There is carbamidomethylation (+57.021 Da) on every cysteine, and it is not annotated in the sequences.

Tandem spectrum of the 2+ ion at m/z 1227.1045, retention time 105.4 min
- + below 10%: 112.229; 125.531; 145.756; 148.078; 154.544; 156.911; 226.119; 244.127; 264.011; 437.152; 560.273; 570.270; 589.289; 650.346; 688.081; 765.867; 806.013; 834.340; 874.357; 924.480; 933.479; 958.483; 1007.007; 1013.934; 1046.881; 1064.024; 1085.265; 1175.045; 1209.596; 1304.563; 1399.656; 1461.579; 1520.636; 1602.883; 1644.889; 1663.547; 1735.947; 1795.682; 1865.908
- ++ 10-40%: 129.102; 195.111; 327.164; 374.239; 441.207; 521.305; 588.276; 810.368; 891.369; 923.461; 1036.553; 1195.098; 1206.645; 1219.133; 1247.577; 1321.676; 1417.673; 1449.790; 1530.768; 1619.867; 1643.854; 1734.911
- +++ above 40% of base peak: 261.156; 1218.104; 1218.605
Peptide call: [+42.0106]-IGNNFMDGLKDGIILCEFINK
Reliability: very strong
Mods: acetylation on the N-terminus | Intensity explained: 77% | Protein: Calponin-1 (CNN1, P51911) | Position in protein: 46-66 | Organism: Homo sapiens | Order not shown by the fragments: I1-N3, G12-I13, N20-K21
Peak annotations: 1218.605 (parent-NH3^2+), 1218.104 (parent-H2O^2+), 261.156 (y2), 588.276 (b5), 1619.867 (y14), 441.207 (b4), 923.461 (y7), 521.305 (y4), 1321.676 (y11), 1449.790 (y12), 1206.645 (y10), 810.368 (y6), 1530.768 (b14), 374.239 (y3), 1734.911 (y15), 1417.673 (b13), 891.369 (b8), 1643.854 (b15), 1036.553 (y8), 129.102 (y1-H2O), 195.111 (b2-H2O), 1247.577 (b11), 327.164 (b3), 244.127 (y2-NH3), 650.346 (y5), 1007.007 (y17^2+), 1399.656 (b13-H2O), 1064.024 (y18^2+), 834.340 (b7), 874.357 (b8-NH3), 933.479 (y16^2+), 924.480 (y16-H2O^2+), 570.270 (b5-H2O), 1602.883 (y14-NH3)

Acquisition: Origin (species): Homo sapiens. Enzyme: trypsin. The peptide ions were fragmented by HCD.